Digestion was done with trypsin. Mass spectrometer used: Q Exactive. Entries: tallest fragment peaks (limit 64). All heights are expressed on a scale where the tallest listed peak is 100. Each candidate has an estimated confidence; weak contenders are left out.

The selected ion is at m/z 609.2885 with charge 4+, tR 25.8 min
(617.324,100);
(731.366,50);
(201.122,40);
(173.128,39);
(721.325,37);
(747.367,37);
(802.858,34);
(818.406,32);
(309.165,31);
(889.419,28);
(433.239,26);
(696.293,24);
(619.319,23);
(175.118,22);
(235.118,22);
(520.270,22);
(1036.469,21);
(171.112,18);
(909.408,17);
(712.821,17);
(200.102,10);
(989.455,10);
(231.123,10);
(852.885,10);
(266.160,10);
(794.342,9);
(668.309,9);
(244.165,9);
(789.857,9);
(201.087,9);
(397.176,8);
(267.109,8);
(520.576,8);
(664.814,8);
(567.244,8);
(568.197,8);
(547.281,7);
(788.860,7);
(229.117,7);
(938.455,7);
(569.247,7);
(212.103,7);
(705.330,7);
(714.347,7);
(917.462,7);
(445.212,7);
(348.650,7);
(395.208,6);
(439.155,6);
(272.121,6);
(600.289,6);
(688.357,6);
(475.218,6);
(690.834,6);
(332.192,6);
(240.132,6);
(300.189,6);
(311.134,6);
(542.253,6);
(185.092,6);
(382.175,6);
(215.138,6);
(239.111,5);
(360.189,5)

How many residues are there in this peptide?
Residues: 23.

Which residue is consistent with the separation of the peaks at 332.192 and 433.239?
Taking the difference yields 101.047, in agreement with threonine (T), residue mass 101.048.

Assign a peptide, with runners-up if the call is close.
KHEGDEPTAAPHGNYVNPSTGQK (confidence 0.99)

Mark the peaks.
185.092 [int(PS)] | 212.103 [int(NP)] | 235.118 [int(PH)] | 239.111 [int(HE-CO)] | 240.132 [int(AAP)] | 266.160 [b2] | 267.109 [int(HE)] | 309.165 [y6^2] | 332.192 [y3] | 348.650 [b6^2] | 397.176 [b7^2] | 433.239 [y4] | 439.155 [int(HEGD)] | 520.270 [y5] | 569.247 [int(PHGNY)] | 617.324 [y6] | 668.309 [int(PHGNYV)] | 690.834 [y13-H2O^2] | 696.293 [b6] | 714.347 [y7-NH3] | 721.325 [b14^2] | 731.366 [y7] | 794.342 [b15-NH3^2] | 802.858 [b15^2] | 909.408 [b17^2] | 1036.469 [b10]

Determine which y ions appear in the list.
y3, y4, y5, y6 and y7.

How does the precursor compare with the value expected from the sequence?
Theory gives m/z 609.2900; the error is then -2.5 ppm.

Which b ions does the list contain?
b2, b6, b7, b10, b14, b15 and b17.

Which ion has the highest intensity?
The peak at m/z 617.324 is y6: the last 6 residues (PSTGQK), charge 1+.